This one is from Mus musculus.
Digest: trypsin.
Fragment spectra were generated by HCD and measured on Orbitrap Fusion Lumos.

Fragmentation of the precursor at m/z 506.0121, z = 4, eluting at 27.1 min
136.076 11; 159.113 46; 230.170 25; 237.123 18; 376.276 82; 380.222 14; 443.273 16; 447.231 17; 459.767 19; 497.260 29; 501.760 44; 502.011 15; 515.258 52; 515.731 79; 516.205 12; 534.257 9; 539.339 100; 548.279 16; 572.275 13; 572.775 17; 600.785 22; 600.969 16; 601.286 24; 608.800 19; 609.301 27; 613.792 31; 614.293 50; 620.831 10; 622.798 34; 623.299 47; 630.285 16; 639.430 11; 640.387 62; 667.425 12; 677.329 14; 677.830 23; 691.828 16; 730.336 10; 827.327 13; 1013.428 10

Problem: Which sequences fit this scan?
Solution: SVGRDDREDITHTYK(tmt)
Assignment confidence: 0.99
Next best: n/a

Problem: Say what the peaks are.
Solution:
m/z 539.339: y2
m/z 376.276: y1
m/z 515.731: b9²⁺
m/z 640.387: y3
m/z 515.258: b5
m/z 623.299: b11²⁺ 13C
m/z 159.113: a2
m/z 501.760: p-NH3⁴⁺
m/z 622.798: b11²⁺
m/z 613.792: b11-H2O²⁺
m/z 230.170: cleaved tag
m/z 572.775: b10²⁺ 13C
m/z 630.285: b6
m/z 502.011: p-NH3⁴⁺ 13C
m/z 380.222: y4-H2O²⁺
m/z 572.275: b10²⁺
m/z 516.205: int. DDRE
m/z 136.076: imm(Y)
m/z 1013.428: b9-NH3